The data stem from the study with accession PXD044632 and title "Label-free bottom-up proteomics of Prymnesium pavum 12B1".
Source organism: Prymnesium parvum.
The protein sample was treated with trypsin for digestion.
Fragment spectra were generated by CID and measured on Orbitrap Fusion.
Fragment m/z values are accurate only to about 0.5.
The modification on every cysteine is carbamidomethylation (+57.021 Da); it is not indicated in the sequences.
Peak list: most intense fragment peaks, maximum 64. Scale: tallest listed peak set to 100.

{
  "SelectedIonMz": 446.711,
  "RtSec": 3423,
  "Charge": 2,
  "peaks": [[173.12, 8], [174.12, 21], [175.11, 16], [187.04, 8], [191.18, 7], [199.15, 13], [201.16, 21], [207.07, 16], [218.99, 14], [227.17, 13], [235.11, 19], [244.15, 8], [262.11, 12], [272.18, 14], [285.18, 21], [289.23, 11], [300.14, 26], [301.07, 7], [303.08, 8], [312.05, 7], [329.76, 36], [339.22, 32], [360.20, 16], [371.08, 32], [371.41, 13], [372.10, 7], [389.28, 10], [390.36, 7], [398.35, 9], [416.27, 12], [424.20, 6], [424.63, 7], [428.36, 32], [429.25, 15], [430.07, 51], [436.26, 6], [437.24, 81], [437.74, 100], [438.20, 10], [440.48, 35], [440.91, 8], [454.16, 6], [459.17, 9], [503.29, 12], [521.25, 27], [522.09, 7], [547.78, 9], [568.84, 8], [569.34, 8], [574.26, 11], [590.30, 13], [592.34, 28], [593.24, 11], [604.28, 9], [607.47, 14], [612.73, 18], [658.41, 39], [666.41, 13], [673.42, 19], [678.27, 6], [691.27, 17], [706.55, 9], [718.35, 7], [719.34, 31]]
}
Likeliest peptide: [Acetyl]-MDTSLQR (0.99)
Chemical formula: C35H61N11O14S
Species: Prymnesium parvum
Order not fixed by the main ion series: none
Matched peaks: 174.12: b1; 285.18: y2-18; 289.23: b2; 303.08: y2; 360.20: y6^2+; 416.27: y3; 437.74: p-18^2+; 459.17: b4-18; 503.29: y4; 590.30: b5; 604.28: y5; 718.35: b6; 719.34: y6